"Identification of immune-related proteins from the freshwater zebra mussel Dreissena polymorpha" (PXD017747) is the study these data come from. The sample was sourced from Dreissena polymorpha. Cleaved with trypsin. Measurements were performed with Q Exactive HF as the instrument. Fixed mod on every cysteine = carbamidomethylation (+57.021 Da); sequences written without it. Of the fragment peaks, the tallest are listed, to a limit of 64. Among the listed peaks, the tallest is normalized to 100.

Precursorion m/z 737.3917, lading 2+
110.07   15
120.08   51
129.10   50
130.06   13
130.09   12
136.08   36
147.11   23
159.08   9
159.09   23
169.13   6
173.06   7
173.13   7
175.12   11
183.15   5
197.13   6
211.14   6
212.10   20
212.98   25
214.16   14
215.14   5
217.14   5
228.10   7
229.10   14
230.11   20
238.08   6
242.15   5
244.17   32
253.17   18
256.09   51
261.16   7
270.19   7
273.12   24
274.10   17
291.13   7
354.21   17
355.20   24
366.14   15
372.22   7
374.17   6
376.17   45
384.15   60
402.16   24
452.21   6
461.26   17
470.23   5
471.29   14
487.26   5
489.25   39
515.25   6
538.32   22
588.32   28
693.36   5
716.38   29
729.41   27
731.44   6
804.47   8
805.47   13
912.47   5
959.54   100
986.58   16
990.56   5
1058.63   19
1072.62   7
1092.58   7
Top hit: DGTQIPMFIVQPK 0.99
Modifications: none; Molecular formula: C67H108N16O19S; Theoretical neutral mass: 1472.7697 Da; Precursor mass error: -0.6 ppm; Explained intensity: 57%; Backbone bonds with an ion: 9 of 12; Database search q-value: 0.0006; Species: Dreissena polymorpha; Residues the ladder does not order: D1-G2, P6-M7, F8-I9
Ions assigned:
120.08 → immonium F
129.10 → y1-H2O+
130.09 → y1-NH3+
147.11 → y1+
173.06 → b2+
244.17 → y2+
256.09 → b3-H2O+
274.10 → b3+
354.21 → y3-H2O+
355.20 → y3-NH3+
372.22 → y3+
374.17 → a4+
376.17 → internal-PMF
384.15 → b4-H2O+
402.16 → b4+
471.29 → y4+
489.25 → internal-IPMF
515.25 → b5+
588.32 → internal-PMFIV
716.38 → internal-PMFIVQ
731.44 → y6+
959.54 → y8+
1072.62 → y9+